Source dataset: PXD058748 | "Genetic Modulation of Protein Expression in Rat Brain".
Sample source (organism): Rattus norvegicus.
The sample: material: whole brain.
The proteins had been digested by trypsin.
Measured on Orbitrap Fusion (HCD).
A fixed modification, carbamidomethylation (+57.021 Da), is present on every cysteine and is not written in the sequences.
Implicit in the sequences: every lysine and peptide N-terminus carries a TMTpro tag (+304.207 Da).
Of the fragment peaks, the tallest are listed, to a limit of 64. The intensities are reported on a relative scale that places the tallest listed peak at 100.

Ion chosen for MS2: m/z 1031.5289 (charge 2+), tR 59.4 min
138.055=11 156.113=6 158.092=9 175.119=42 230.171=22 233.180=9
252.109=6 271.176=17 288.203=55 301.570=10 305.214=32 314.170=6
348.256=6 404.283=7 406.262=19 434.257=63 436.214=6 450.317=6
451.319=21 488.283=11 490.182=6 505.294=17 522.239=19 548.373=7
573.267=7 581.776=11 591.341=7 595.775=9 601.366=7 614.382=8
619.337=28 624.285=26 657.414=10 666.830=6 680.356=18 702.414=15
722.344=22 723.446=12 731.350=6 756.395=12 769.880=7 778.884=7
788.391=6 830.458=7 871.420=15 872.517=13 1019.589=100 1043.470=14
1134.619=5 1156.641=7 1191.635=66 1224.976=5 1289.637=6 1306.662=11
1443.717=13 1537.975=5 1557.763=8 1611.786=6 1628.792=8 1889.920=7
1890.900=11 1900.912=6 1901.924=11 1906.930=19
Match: EANHDGDFGITLAELR [99%]
Chemical formula: C83[13C]7H141N23[15N]2O30
Calculated monoisotopic mass: 2061.0452 Da
Error: -0.9 ppm
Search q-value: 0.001
Protein: Plasma membrane calcium-transporting ATPase 1 (Atp2b1, P11505)
Location: 20-35
Order taken from the database: A13-E14
Explained peaks: y1 = 175.119, y2 = 288.203, y4 = 488.283, y5 = 601.366, y6 = 702.414, y8 = 872.517, y9 = 1019.589, y10 = 1134.619, y11 = 1191.635, y12 = 1306.662, y13 = 1443.717, y14 = 1557.763, y15 = 1628.792, b1 = 434.257, b2 = 505.294, b3 = 619.337, b4 = 756.395, b5 = 871.420, b7 = 1043.470, b8++ = 595.775, b9++ = 624.285, b11++ = 731.350, y1-NH3 = 158.092, y2-NH3 = 271.176, y12-NH3 = 1289.637, y15-NH3 = 1611.786, b11-H2O++ = 722.344, b12-H2O++ = 778.884, a1 = 406.262, a3 = 591.341, int NH = 252.109, int LAE = 314.170, whole tag = 305.214